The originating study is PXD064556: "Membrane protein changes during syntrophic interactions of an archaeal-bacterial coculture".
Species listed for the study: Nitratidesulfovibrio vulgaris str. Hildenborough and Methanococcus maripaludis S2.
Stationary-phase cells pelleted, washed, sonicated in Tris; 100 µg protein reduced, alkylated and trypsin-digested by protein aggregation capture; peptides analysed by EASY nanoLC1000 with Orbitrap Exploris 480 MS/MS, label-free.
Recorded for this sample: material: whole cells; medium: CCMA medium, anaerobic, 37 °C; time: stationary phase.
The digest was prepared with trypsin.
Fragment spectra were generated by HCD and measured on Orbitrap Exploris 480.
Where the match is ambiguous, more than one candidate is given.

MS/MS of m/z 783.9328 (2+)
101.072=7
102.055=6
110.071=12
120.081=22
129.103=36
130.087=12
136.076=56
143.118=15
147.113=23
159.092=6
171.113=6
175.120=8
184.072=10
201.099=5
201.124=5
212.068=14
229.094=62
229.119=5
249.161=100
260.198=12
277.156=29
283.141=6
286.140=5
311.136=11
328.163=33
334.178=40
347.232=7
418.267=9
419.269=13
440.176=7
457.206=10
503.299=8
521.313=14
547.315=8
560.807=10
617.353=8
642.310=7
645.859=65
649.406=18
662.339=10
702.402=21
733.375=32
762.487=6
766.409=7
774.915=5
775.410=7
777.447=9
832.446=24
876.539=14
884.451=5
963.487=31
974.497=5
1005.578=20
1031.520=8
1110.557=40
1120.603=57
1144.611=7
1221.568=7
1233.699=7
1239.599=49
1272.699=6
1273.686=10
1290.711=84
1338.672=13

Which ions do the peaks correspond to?
a2+ (249.161), y11+ (1290.711), y11++ (645.859), y9+ (1120.603), Y immonium (136.076), b3+ (334.178), y1-H2O+ (129.103), b2+ (277.156), y1+ (147.113), F immonium (120.081), y12++ (702.402), y8+ (1005.578), y5+ (649.406), IG-CO internal (143.118), y4+ (521.313), y7+ (876.539), y1-NH3+ (130.087), y2+ (260.198), y9++ (560.807), y11-NH3+ (1273.686), y10++ (617.353), y4-H2O+ (503.299), y10+ (1233.699), E immonium (102.055), y6+ (762.487), IG internal (171.113), y11-H2O+ (1272.699), ID-CO internal (201.124), ID internal (229.119), GID internal (286.140)

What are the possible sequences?
#1 YIGIDENIKNFLK [very strong, 99%]
Probably mixed in: NNVEFMVADEASLK (2+), giving b2+ (229.094), b3+ (328.163), y3+ (347.232), y4+ (418.267), b4+ (457.206), y5+ (547.315), y6+ (662.339), y7+ (733.375), y8+ (832.446), y9+ (963.487), y10+ (1110.557), y11+ (1239.599), y12+ (1338.672)